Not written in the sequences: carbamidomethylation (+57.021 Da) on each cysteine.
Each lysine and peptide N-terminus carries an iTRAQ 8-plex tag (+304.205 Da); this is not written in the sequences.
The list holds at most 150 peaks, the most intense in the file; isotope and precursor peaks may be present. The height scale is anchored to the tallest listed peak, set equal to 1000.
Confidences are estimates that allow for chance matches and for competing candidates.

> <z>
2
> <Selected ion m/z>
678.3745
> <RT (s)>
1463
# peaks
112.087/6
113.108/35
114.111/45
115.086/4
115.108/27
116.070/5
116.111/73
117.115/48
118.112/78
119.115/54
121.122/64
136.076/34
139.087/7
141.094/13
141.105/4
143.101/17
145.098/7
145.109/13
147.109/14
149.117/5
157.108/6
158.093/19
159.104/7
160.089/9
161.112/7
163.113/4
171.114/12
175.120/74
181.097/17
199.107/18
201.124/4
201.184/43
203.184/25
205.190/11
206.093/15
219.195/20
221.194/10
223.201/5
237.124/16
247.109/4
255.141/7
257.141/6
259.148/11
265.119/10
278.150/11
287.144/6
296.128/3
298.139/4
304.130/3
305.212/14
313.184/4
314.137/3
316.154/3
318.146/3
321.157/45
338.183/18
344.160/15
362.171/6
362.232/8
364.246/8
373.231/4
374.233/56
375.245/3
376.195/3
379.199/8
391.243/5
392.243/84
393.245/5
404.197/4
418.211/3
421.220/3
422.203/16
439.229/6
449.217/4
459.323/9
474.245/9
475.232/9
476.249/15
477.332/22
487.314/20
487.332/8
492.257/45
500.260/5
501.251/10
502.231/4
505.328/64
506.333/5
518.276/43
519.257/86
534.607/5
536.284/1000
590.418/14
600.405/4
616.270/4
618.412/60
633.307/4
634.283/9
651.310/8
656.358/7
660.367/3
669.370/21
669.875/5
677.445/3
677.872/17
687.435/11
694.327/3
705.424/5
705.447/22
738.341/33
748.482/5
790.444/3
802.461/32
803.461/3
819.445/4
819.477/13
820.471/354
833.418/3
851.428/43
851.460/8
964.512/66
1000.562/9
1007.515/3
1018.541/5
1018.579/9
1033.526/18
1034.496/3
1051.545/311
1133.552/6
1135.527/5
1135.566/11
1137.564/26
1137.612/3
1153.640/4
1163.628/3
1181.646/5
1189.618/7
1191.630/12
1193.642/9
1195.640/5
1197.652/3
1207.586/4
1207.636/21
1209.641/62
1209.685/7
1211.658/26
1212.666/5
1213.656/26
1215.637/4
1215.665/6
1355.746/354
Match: SLLSDPTYR - confident
Mass error: -4.0 ppm
Backbone bonds with an ion: 8 of 8
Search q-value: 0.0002
Source protein: Stress-induced-phosphoprotein 1 (Stip1, Q60864)
Measured neutral mass: 1354.734 Da
Order taken from the database: none
Annotated peaks: 536.284 [y4] | 1355.746 [parent] | 820.471 [b5] | 519.257 [y4-17] | 392.243 [b1] | 118.112 [tag reporter] | 175.120 [y1] | 116.111 [tag reporter] | 964.512 [y8] | 121.122 [tag reporter] | 505.328 [b2] | 618.412 [b3] | 119.115 [tag reporter] | 117.115 [tag reporter] | 114.111 [tag reporter] | 321.157 [y2-17] | 518.276 [y4-18] | 851.428 [y7] | 113.108 [tag reporter] | 136.076 [immonium Y] | 738.341 [y6] | 802.461 [b5-18] | 115.108 [tag reporter] | 477.332 [a2] | 705.447 [b4] | 669.370 [parent-18^2] | 487.314 [b2-18] | 158.093 [y1-17] | 338.183 [y2] | 199.107 [int(PT)] | 181.097 [int(PT-18)] | 422.203 [y3-17] | 237.124 [int(TY-28)] | 344.160 [int(PTY-18)] | 590.418 [a3] | 305.212 [cleaved tag] | 171.114 [int(PT-28)] | 687.435 [b4-18] | 265.119 [int(TY)] | 1000.562 [b7-18] | 1018.579 [b7] | 634.283 [y5-17] | 474.245 [y8-17^2] | 364.246 [a1] | 651.310 [y5] | 112.087 [immonium R-17] | 362.171 [int(PTY)] | 157.108 [y1-18] | 439.229 [y3] | 669.875 [parent-18^2+i] | 393.245 [b1+i] | 506.333 [b2+i] | 1181.646 [b8] | 633.307 [y5-18] | 1153.640 [a8] | 201.124 [int(LS)] | 600.405 [b3-18] | 247.109 [int(TY-18)] | 421.220 [y3-18] | 803.461 [b5-18+i] | 314.137 [int(DPT)] | 833.418 [y7-18] | 1163.628 [b8-18]

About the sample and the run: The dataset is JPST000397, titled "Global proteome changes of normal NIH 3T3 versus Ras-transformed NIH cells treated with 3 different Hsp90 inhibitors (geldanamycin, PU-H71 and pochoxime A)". organism=Mus musculus. Cell pellets after 24 h inhibitor or DMSO treatment; tryptic digestion, iTRAQ 8-plex labelling, peptide fractionation, LC-MS/MS on TripleTOF 5600, quantification with ProteinPilot. The sample: material: cultured fibroblast cells; time: 24 h treatment; medium: DMEM with 10% fetal bovine serum; mixed in run: normal NIH-3T3 and Ras-transformed NIH-3T3 cells treated with vehicle (DMSO), geldanamycin, PU-H71 or pochoxime A. Protease: trypsin. Run on TripleTOF 5600.